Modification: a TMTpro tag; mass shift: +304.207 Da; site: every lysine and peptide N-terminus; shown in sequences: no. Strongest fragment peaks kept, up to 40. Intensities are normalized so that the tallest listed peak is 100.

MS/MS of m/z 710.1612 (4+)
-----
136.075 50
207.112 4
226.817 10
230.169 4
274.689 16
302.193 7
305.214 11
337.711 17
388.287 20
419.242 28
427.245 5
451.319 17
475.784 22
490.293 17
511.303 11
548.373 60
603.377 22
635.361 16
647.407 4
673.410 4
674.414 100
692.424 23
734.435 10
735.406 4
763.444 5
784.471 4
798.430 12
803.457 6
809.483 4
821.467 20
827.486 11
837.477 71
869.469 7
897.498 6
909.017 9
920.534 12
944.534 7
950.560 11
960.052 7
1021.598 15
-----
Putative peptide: NALAYLAYSDKVVEGSPK, probability 99%
Mods: only the fixed ones
Elemental formula: C111[13C]21H212N24[15N]6O37
Theoretical neutral mass: 2836.6156 Da
Share of listed intensity explained: 76%
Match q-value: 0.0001
Order not shown by the fragments: N1-A2, S9-V12, G15-S16
Peak identities: y1+ at 451.32, y2+ at 548.37, y2++ at 274.69, y4+ at 692.42, y5+ at 821.47, y6+ at 920.53, y10++ at 827.49, y11++ at 909.02, y12++ at 944.53, b2+ at 490.29, b3+ at 603.38, b4+ at 674.41, b5+ at 837.48, b6+ at 950.56, b7+ at 1021.60, y4-H2O++ at 337.71, y5-H2O+ at 803.46, a5+ at 809.48, DKV internal at 647.41, SDKV internal at 734.44, YSDK internal at 798.43, immonium Y at 136.08, tag ion at 305.21

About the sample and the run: The peptides come from proteins digested with trypsin. MS used: Orbitrap Fusion Lumos.